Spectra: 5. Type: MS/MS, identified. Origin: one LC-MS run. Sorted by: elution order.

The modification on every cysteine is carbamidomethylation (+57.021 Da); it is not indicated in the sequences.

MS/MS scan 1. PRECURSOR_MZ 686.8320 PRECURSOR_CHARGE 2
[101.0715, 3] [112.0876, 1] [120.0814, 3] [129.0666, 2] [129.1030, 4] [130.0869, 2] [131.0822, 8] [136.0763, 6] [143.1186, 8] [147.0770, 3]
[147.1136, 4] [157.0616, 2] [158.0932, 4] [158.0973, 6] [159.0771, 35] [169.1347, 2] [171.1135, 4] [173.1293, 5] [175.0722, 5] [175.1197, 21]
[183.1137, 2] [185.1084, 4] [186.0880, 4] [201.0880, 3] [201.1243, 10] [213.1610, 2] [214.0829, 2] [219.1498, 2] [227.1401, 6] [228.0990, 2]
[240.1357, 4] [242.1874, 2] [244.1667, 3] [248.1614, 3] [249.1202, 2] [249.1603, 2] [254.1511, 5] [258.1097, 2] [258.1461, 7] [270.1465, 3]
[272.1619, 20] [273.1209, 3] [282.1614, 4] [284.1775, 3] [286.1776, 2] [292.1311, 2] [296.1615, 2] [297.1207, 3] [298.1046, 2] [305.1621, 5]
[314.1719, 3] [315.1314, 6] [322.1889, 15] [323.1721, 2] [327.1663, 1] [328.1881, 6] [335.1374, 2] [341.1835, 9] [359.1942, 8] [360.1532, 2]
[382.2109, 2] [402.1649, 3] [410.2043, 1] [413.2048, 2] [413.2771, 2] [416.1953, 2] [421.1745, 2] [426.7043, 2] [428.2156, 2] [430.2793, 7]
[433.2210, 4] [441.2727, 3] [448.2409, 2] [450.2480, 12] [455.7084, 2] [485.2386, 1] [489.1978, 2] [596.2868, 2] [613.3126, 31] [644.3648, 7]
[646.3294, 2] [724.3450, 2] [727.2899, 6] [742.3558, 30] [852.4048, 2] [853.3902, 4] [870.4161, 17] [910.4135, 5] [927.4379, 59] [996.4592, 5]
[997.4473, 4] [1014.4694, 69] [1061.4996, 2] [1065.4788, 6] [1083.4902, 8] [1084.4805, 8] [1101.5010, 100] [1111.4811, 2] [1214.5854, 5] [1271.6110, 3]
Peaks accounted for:
m/z 175.1197: y1 +R
m/z 322.1889: y2 +F
m/z 450.2480: y3 +Q
m/z 613.3126: y4 +Y
m/z 742.3558: y5 +E
m/z 870.4161: y6 +Q
m/z 927.4379: y7 +G
m/z 1014.4694: y8 +S
m/z 1101.5010: y9 +S
m/z 1214.5854: y10 +L
m/z 1271.6110: y11 +G
m/z 159.0771: b2 +TG
m/z 272.1619: b3 +L
m/z 359.1942: b4 +S
m/z 158.0932: y1-NH3
m/z 305.1621: y2-NH3
m/z 433.2210: y3-NH3
m/z 596.2868: y4-NH3
m/z 724.3450: y5-H2O
m/z 852.4048: y6-H2O
m/z 853.3902: y6-NH3
m/z 426.7043: y6-H2O 2+
m/z 910.4135: y7-NH3
m/z 455.7084: y7-NH3 2+
m/z 996.4592: y8-H2O
m/z 997.4473: y8-NH3
m/z 1083.4902: y9-H2O
m/z 1084.4805: y9-NH3
m/z 254.1511: b3-H2O
m/z 341.1835: b4-H2O
m/z 428.2156: b5-H2O
m/z 485.2386: b6-H2O
m/z 131.0822: a2
m/z 244.1667: a3
m/z 143.1186: int. GL-CO
m/z 147.0770: int. SS-CO
m/z 157.0616: int. SS-H2O
m/z 171.1135: int. GL
m/z 173.1293: int. LS-CO
m/z 175.0722: int. SS
m/z 183.1137: int. LS-H2O
m/z 186.0880: int. GQ
m/z 201.1243: int. LS
m/z 240.1357: int. GLS-H2O
m/z 258.1097: int. QE
m/z 258.1461: int. GLS
m/z 273.1209: int. SGQ
m/z 292.1311: int. YQ
m/z 297.1207: int. GQE-H2O
m/z 315.1314: int. GQE
m/z 360.1532: int. SSGQ
m/z 402.1649: int. SGQE
m/z 421.1745: int. QEY
m/z 101.0715: immonium Q
m/z 112.0876: immonium R-NH3
m/z 120.0814: immonium F
m/z 136.0763: immonium Y
Sequence: TGLSSGQEYQFR
Match confidence: 0.99

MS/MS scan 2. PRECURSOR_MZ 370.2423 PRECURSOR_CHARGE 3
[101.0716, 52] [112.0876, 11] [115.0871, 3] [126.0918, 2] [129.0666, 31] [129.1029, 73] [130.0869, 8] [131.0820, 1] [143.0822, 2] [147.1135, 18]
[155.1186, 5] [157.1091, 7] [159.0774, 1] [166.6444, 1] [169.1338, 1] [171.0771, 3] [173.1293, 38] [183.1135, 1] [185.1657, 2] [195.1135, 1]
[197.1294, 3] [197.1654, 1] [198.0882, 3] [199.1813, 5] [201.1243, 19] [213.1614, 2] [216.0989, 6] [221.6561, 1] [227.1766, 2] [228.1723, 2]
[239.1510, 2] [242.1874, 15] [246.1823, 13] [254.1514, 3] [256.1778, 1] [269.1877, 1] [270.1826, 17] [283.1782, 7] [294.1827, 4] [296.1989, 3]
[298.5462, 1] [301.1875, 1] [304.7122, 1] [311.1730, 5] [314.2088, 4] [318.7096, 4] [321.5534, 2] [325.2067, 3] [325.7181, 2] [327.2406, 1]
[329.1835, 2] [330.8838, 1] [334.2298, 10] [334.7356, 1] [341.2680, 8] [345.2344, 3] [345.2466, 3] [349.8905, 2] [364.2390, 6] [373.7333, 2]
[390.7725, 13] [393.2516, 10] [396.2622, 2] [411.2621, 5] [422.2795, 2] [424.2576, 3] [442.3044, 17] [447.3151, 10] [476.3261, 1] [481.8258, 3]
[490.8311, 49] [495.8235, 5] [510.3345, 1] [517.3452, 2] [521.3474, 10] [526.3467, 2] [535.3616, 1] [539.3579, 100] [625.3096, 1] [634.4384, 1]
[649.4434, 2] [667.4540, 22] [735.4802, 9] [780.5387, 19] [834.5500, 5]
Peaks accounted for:
m/z 147.1135: y1 +K
m/z 246.1823: y2 +V
m/z 173.1293: y3 2+ +V
m/z 442.3044: y4 +P
m/z 221.6561: y4 2+
m/z 539.3579: y5 +P
m/z 270.1826: y5 2+
m/z 667.4540: y6 +K
m/z 334.2298: y6 2+
m/z 780.5387: y7 +L
m/z 390.7725: y7 2+
m/z 447.3151: y8 2+ +L
m/z 298.5462: y8 3+
m/z 490.8311: y9 2+ +S
m/z 526.3467: y10 2+ +A
m/z 129.0666: b2 +GA
m/z 216.0989: b3 +S
m/z 329.1835: b4 +L
m/z 129.1029: y1-H2O
m/z 130.0869: y1-NH3
m/z 228.1723: y2-H2O
m/z 327.2406: y3-H2O
m/z 325.7181: y6-NH3 2+
m/z 481.8258: y9-H2O 2+
m/z 517.3452: y10-H2O 2+
m/z 198.0882: b3-H2O
m/z 311.1730: b4-H2O
m/z 424.2576: b5-H2O
m/z 325.2067: b7-H2O 2+
m/z 373.7333: b8-H2O 2+
m/z 101.0716: a2
m/z 301.1875: a4
m/z 364.2390: precursor-H2O 3+
m/z 131.0820: int. AS-CO
m/z 159.0774: int. AS
m/z 169.1338: int. PV-CO
m/z 183.1135: int. SL-H2O
m/z 195.1135: int. PP
m/z 197.1294: int. PV
m/z 199.1813: int. LL-CO
m/z 201.1243: int. SL
m/z 227.1766: int. LL
m/z 242.1874: int. LK
m/z 294.1827: int. PPV
m/z 296.1989: int. PVV
m/z 314.2088: int. SLL
m/z 393.2516: int. PPVV
m/z 422.2795: int. KPPV
Sequence: GASLLKPPVVK
Match confidence: 0.99

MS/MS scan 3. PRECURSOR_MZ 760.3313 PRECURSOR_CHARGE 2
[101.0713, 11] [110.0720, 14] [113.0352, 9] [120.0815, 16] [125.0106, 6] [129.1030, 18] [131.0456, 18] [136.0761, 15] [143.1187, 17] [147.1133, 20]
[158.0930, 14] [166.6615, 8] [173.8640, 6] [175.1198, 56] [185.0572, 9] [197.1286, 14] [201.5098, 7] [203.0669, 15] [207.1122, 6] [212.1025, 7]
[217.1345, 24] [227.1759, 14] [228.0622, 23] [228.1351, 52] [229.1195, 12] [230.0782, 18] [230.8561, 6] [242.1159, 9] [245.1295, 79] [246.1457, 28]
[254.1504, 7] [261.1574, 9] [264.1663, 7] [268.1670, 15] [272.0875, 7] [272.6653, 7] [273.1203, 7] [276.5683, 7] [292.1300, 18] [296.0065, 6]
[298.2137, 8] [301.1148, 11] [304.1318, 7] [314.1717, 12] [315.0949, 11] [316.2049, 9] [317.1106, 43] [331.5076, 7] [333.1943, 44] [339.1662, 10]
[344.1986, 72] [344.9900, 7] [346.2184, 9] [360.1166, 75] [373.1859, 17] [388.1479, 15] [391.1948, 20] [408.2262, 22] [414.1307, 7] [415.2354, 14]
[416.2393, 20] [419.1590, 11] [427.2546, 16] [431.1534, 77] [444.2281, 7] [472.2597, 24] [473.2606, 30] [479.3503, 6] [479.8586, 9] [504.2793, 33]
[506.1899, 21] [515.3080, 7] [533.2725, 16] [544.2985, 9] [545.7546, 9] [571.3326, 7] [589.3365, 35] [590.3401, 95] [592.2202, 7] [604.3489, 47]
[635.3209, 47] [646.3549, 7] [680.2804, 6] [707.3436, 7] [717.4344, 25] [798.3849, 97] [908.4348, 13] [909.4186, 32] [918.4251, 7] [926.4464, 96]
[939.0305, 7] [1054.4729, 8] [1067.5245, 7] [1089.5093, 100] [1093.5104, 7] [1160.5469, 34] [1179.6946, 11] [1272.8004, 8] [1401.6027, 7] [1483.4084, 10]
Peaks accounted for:
m/z 175.1198: y1 +R
m/z 391.1948: y3 +TD
m/z 504.2793: y4 +L
m/z 635.3209: y5 +M
m/z 798.3849: y6 +Y
m/z 926.4464: y7 +Q
m/z 1089.5093: y8 +Y
m/z 1160.5469: y9 +A
m/z 131.0456: b1 +[Carbamyl]-S
m/z 360.1166: b3 +DN
m/z 431.1534: b4 +A
m/z 158.0930: y1-NH3
m/z 273.1203: y2-NH3
m/z 373.1859: y3-H2O
m/z 908.4348: y7-H2O
m/z 909.4186: y7-NH3
m/z 228.0622: b2-H2O
m/z 414.1307: b4-NH3
m/z 301.1148: int. DNA
m/z 101.0713: immonium Q
m/z 136.0761: immonium Y
Sequence: [Carbamyl]-SDNAYQYMLTDR
Match confidence: 0.99

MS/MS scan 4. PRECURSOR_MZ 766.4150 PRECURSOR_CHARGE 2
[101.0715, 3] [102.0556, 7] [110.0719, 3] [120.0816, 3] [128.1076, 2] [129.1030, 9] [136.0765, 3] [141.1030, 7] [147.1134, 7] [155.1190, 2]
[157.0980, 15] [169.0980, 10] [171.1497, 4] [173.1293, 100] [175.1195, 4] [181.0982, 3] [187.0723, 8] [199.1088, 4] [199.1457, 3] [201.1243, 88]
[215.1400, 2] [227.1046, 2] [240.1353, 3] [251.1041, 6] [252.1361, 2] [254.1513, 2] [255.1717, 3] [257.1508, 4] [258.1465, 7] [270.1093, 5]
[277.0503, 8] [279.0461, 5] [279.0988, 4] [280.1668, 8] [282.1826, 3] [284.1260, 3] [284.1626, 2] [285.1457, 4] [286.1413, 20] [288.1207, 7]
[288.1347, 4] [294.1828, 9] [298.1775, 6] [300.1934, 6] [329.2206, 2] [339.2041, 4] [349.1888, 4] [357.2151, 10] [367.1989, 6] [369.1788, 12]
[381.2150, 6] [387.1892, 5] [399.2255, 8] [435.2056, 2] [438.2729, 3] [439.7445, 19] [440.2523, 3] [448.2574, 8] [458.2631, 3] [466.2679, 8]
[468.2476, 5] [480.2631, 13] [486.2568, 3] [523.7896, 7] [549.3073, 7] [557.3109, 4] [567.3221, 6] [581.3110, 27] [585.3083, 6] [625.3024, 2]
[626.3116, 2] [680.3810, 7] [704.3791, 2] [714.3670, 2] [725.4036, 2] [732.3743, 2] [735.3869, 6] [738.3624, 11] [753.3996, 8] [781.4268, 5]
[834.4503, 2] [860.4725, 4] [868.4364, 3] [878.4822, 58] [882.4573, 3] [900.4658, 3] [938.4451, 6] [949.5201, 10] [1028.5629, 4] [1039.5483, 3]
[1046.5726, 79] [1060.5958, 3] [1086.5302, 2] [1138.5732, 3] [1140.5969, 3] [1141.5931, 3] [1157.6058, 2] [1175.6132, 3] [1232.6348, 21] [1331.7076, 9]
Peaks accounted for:
m/z 147.1134: y1 +K
m/z 294.1828: y2 +F
m/z 480.2631: y3 +W
m/z 581.3110: y4 +T
m/z 680.3810: y5 +V
m/z 781.4268: y6 +T
m/z 878.4822: y7 +P
m/z 439.7445: y7 2+
m/z 949.5201: y8 +A
m/z 1046.5726: y9 +P
m/z 523.7896: y9 2+
m/z 1175.6132: y10 +E
m/z 1232.6348: y11 +G
m/z 1331.7076: y12 +V
m/z 201.1243: b2 +TV
m/z 300.1934: b3 +V
m/z 357.2151: b4 +G
m/z 486.2568: b5 +E
m/z 129.1030: y1-H2O
m/z 860.4725: y7-H2O
m/z 1028.5629: y9-H2O
m/z 1157.6058: y10-H2O
m/z 282.1826: b3-H2O
m/z 339.2041: b4-H2O
m/z 468.2476: b5-H2O
m/z 173.1293: a2
m/z 329.2206: a4
m/z 458.2631: a5
m/z 141.1030: int. PA-CO
m/z 157.0980: int. VG
m/z 169.0980: int. PA
m/z 171.1497: int. VV-CO
m/z 181.0982: int. PT-H2O
m/z 187.0723: int. GE
m/z 199.1088: int. PT
m/z 199.1457: int. VV
m/z 227.1046: int. EP
m/z 280.1668: int. PTV-H2O
m/z 284.1260: int. GEP
m/z 286.1413: int. VGE
m/z 288.1347: int. TW
m/z 298.1775: int. PTV
m/z 367.1989: int. PAPT
m/z 399.2255: int. PTVT
m/z 435.2056: int. TWF
m/z 466.2679: int. PAPTV
m/z 585.3083: int. PTVTW
m/z 732.3743: int. PTVTWF
m/z 102.0556: immonium E
m/z 120.0816: immonium F
Sequence: TVVGEPAPTVTWFK
Match confidence: 0.99

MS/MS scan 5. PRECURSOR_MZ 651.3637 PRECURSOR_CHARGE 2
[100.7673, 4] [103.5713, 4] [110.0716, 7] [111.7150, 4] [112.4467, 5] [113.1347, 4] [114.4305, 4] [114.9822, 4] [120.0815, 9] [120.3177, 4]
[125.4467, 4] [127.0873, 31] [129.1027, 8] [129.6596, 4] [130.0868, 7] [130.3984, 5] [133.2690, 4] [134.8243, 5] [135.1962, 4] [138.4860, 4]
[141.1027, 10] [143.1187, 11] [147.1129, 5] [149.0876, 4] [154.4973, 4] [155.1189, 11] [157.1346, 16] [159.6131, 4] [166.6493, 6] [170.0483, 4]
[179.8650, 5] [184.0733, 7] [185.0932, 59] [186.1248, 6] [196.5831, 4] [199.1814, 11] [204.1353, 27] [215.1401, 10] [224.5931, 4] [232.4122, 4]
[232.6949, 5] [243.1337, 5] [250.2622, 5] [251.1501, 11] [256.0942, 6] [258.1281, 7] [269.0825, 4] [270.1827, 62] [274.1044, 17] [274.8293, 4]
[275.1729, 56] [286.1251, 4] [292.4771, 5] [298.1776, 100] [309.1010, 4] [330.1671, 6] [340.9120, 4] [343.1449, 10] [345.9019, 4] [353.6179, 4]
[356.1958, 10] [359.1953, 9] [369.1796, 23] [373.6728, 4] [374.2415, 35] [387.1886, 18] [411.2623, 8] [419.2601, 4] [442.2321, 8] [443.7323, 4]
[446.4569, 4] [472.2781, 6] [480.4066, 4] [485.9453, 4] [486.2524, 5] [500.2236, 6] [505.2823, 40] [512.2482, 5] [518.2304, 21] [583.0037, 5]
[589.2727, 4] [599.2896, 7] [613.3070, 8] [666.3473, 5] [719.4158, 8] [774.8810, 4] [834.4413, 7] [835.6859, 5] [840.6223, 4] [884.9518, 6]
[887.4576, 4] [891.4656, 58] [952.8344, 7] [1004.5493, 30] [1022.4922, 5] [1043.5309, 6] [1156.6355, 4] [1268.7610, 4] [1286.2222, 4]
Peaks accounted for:
m/z 204.1353: y2 +KG
m/z 275.1729: y3 +A
m/z 374.2415: y4 +V
m/z 505.2823: y5 +M
m/z 719.4158: y7 +TI
m/z 834.4413: y8 +D
m/z 891.4656: y9 +G
m/z 1004.5493: y10 +L
m/z 185.0932: b2 +[Acetyl]-AA
m/z 298.1776: b3 +I
m/z 411.2623: b4 +L
m/z 186.1248: y2-H2O
m/z 666.3473: b7-H2O
m/z 270.1827: a3
m/z 215.1401: int. TI
m/z 256.0942: int. GDT-H2O
m/z 274.1044: int. GDT
m/z 330.1671: int. DTI
m/z 387.1886: int. LGDT
Sequence: [Acetyl]-AAILGDTIMVAKG
Match confidence: 0.99

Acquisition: The biological material was derived from Homo sapiens. Conditions of this sample: clinical group: histologically normal; time: adult; material: heart; extract: basic reversed-phase peptide fractionation; method: basic reversed-phase fractionation, LTQ Orbitrap Velos; fraction: 19. Fragmentation technique: HCD.